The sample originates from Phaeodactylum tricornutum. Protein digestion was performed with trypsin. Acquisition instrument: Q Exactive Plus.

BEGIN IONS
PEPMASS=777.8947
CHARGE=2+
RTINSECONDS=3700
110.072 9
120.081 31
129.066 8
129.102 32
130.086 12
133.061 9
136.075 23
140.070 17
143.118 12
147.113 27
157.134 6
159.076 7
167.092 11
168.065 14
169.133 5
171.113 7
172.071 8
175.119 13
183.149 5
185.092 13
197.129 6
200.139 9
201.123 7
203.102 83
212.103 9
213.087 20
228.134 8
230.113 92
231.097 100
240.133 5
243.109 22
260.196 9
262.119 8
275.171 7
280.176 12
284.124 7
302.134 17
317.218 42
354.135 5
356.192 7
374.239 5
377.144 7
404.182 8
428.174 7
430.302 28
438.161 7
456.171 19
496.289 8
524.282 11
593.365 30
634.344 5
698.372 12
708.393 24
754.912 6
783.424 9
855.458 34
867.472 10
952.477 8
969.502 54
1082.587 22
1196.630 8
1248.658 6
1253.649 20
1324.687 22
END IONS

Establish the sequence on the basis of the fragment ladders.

The precursor, m/z 777.8947 with charge state 2+, has neutral mass 1553.775 Da.

Beginning at water plus a proton (19.018), read the y ions from the C-terminus:
y1 147.113: +128.095 = K
y2 260.196: +113.083 = L/I
y3 317.218: +57.022 = G
y4 430.302: +113.084 = L/I
y5 593.365: +163.063 = Y
y6 708.393: +115.028 = D
y7 855.458: +147.065 = F
y8 969.502: +114.044 = N
y9 1082.587: +113.085 = L/I
y10 1196.630: +114.043 = N
y11 1253.649: +57.019 = G
y12 1324.687: +71.038 = A
Subtract the last y ion from the whole peptide (MH+): 230.10 = a mass that would fit E + T, or M + V

The b series is read from the N-terminus and starts from a proton (1.007):
b2 231.097: +230.090 = a mass that would fit E + T, or M + V
b3 302.134: +71.037 = A

These steps get as far as [230.090]AGNLNFDYLGLK, leaving the gaps open. Leu and Ile weigh the same, so both are written L.

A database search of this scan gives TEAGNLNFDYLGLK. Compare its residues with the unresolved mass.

The gap of 230.090 is TE, calculated 230.090.
Calculated mass 1553.773 Da; observed 1553.775 Da.

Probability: 0.99
Annotation:
120.081,imm F
129.066,int(AG)
129.102,y1-H2O
130.086,y1-NH3
136.075,imm Y
143.118,int(LG-CO)
147.113,y1
171.113,int(LG)
172.071,int(GN)
200.139,int(NL-CO)
203.102,a2
213.087,b2-H2O
228.134,int(NL)
231.097,b2
243.109,int(AGN)
260.196,y2
262.119,int(NF)
284.124,b3-H2O
302.134,b3
317.218,y3
356.192,int(AGNL)
377.144,int(NFD)
430.302,y4
456.171,b5-NH3
593.365,y5
708.393,y6
855.458,y7
952.477,y8-NH3
969.502,y8
1082.587,y9
1196.630,y10
1253.649,y11
1324.687,y12